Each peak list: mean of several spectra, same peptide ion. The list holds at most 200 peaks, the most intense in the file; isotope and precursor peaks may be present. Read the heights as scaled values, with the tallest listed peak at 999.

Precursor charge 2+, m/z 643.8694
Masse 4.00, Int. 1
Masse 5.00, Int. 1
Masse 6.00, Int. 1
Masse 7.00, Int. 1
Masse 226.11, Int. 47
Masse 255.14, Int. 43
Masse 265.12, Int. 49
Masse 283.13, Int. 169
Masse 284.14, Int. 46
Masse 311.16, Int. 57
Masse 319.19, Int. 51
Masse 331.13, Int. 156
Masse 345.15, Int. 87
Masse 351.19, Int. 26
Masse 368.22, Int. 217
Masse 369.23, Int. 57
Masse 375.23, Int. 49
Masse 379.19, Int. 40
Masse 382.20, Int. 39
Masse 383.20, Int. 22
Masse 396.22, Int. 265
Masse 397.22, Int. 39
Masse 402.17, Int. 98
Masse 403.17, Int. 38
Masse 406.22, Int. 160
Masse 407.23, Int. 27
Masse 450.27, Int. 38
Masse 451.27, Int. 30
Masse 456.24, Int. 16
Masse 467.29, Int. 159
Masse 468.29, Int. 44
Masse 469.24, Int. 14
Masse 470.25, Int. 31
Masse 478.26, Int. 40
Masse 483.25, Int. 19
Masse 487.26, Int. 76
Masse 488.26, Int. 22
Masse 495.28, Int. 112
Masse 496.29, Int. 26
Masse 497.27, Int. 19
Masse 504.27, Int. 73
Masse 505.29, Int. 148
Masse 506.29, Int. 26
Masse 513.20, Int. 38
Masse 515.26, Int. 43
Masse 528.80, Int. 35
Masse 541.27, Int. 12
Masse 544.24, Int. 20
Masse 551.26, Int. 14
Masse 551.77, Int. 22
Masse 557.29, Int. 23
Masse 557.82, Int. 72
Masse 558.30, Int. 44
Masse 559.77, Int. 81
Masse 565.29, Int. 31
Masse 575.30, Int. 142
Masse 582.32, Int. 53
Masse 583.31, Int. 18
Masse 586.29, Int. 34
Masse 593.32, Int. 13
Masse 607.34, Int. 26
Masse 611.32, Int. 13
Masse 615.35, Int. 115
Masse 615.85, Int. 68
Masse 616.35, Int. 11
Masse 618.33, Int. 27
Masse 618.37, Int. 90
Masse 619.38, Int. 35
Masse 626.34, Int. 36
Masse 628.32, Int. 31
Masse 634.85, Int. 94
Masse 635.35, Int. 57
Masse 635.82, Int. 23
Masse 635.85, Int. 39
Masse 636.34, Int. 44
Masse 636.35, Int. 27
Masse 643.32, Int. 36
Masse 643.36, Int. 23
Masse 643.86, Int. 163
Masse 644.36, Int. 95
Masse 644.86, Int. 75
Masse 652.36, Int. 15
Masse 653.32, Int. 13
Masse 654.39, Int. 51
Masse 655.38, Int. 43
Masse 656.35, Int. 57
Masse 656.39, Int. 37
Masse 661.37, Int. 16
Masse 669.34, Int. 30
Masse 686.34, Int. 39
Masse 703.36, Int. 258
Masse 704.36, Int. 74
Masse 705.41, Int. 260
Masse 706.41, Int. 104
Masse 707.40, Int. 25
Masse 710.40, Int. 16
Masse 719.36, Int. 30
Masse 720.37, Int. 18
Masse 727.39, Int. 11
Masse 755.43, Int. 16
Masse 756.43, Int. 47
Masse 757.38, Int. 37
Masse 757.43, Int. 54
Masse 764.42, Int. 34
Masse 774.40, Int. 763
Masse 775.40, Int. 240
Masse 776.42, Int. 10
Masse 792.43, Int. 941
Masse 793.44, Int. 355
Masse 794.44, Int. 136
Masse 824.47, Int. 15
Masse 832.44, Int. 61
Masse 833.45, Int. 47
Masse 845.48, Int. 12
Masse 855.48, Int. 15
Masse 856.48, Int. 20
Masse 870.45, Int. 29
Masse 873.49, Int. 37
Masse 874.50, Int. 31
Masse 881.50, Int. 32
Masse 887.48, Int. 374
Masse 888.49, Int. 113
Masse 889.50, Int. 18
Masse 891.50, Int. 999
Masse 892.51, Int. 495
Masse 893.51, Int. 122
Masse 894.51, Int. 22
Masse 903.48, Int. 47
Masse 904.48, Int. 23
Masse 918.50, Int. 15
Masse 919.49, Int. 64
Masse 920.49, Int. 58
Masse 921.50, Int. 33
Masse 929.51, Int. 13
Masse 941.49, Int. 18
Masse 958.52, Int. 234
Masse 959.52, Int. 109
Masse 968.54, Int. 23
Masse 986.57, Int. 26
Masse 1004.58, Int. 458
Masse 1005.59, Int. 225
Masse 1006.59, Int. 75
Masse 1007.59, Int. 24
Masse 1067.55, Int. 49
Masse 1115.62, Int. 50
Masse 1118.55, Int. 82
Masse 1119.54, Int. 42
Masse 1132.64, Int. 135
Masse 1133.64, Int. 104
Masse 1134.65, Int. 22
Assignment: GPQIVSSIVSTAK
Certainty: 99%
Lower-ranked matches: -
PTMs: none; Matched intensity: 60%; Bond coverage: 10 of 12
Peak identities: 891.50 [y9], 792.43 [y8], 892.51 [y9 M+1], 1004.58 [y10], 793.44 [y8 M+1], 396.22 [b4], 705.41 [y7], 1005.59 [y10 M+1], 368.22 [a4], 283.13 [b3], 643.86 [p^2], 406.22 [y4], 467.29 [a5], 505.29 [y5], 794.44 [y8 M+2], 1132.64 [y11], 893.51 [y9 M+2], 615.35 [y12^2], 495.28 [b5], 706.41 [y7 M+1], 1133.64 [y11 M+1], 644.36 [p^2 M+1], 634.85 [p-18^2], 618.37 [y6], 644.86 [p^2 M+2], 1006.59 [y10 M+2], 557.82 [y11-18^2], 615.85 [y12^2 M+1], 369.23 [a4 M+1], 635.35 [p-18^2 M+1], 582.32 [b6], 319.19 [y3], 1115.62 [y11-17], 265.12 [b3-18], 226.11 [internal PQ], 284.14 [b3 M+1], 468.29 [a5 M+1], 255.14 [a3], 379.19 [b4-17], 478.26 [b5-17], 635.85 [p-18^2 M+2], 397.22 [b4 M+1], 873.49 [y9-18], 619.38 [y6 M+1], 764.42 [b8-18], 881.50 [b9], 565.29 [b6-17], 874.50 [y9-18 M+1], 669.34 [b7], 636.35 [p-18^2 M+3], 407.23 [y4 M+1], 506.29 [y5 M+1], 496.29 [b5 M+1], 986.57 [y10-18], 707.40 [y7 M+2], 1007.59 [y10 M+3], 968.54 [b10], 1134.65 [y11 M+2], 894.51 [y9 M+3], 583.31 [b6 M+1], 616.35 [y12^2 M+2]

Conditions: The sample originates from Zea mays. Which fragmentation method? CID.